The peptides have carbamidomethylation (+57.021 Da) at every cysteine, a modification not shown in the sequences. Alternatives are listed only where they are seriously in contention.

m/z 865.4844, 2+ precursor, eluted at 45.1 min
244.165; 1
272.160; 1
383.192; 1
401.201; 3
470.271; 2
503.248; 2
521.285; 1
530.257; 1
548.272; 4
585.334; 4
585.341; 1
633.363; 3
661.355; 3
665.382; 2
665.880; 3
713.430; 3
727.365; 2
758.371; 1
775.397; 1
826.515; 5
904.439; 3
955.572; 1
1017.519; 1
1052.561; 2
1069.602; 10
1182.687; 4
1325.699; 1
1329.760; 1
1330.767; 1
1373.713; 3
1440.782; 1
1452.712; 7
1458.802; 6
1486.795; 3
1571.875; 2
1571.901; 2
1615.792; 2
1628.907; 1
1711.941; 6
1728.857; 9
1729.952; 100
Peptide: TGLEFINEIKGGNIPK
Estimated probability: 99%
Mods: none; Theoretical neutral mass: 1728.9410 Da; Mass error: +7.6 ppm; Explained intensity: 83%; Backbone bonds with an ion: 12 of 15; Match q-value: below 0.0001; Protein's organism: Chryseobacterium nematophagum
Explained peaks:
| m/z | ion |
|---|---|
| 244.165 | y2 |
| 585.334 | y6 |
| 713.430 | y7 |
| 826.515 | y8 |
| 955.572 | y9 |
| 1069.602 | y10 |
| 1182.687 | y11 |
| 1329.760 | y12 |
| 665.382 | y12++ |
| 1458.802 | y13 |
| 1571.875 | y14 |
| 1628.907 | y15 |
| 272.160 | b3 |
| 401.201 | b4 |
| 548.272 | b5 |
| 661.355 | b6 |
| 775.397 | b7 |
| 904.439 | b8 |
| 1017.519 | b9 |
| 1373.713 | b13 |
| 1486.795 | b14 |
| 1052.561 | y10-NH3 |
| 1440.782 | y13-H2O |
| 383.192 | b4-H2O |
| 530.257 | b5-H2O |
| 758.371 | b7-NH3 |
| 633.363 | a6 |
| 1729.952 | precursor |
| 665.880 | y12++ 13C |
| 1330.767 | y12 13C |

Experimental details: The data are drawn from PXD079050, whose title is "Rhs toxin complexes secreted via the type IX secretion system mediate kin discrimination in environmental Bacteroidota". Sample origin: Chryseobacterium nematophagum. Cleaved with trypsin. Analysis was carried out on timsTOF HT.